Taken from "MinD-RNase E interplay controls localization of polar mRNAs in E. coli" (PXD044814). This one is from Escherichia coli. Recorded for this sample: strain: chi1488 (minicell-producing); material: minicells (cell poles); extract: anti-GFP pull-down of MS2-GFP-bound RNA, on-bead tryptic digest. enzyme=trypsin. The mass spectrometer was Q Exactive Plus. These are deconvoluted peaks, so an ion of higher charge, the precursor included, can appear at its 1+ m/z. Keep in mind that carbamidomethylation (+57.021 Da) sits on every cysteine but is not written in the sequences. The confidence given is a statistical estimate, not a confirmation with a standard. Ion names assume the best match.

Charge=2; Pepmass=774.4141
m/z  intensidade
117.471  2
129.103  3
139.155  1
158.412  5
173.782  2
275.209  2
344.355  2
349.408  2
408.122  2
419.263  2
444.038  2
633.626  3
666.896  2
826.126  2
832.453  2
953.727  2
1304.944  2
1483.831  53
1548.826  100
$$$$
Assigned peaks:
| m/z | ion |
|---|---|
| 129.103 | y1-H2O |
| 275.209 | y2 |
| 419.263 | y4 |
Sequences that fit:
1) M[Oxidation]RLNTLSPAEGSKK (prob. 60%)
2) another sequence or form (prob. 40%)
Neutral mass: 1546.814 Da